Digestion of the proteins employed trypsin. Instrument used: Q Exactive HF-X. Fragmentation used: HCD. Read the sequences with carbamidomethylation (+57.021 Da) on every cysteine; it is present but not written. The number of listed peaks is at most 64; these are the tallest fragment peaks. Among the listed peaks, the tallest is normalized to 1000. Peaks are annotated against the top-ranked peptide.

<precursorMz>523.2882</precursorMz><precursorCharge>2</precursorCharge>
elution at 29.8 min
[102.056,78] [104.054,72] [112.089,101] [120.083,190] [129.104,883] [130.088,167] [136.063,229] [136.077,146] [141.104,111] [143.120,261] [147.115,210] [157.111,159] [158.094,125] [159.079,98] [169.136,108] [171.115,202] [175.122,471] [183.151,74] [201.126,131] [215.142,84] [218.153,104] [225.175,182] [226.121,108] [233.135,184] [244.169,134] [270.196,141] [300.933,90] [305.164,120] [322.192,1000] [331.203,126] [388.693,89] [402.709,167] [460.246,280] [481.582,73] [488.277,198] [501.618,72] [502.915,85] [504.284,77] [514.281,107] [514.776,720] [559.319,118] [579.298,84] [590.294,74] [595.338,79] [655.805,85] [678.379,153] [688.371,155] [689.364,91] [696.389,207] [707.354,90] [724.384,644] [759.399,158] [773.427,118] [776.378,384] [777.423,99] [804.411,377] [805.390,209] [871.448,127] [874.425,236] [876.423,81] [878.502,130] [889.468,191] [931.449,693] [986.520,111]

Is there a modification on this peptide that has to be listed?
No, nothing to report.

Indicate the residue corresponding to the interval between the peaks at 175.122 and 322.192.
The observed gap, 147.070, agrees with the residue mass of phenylalanine (F), 147.068.

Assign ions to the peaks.
102.056 E immonium, 112.089 R-NH3 immonium, 120.083 F immonium, 157.111 y1-H2O, 158.094 y1-NH3, 175.122 y1, 270.196 b2, 305.164 y2-NH3, 322.192 y2, 388.693 y6++, 514.281 parent-H2O++, 514.776 parent-NH3++, 595.338 b5, 696.389 a6, 707.354 b6-NH3, 724.384 b6, 776.378 y6, 871.448 b7, 889.468 y7

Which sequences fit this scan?
1. RLPNNEFR | high, 99%

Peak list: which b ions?
b2, b5, b6 and b7.

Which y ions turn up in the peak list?
y1, y2, y6 and y7.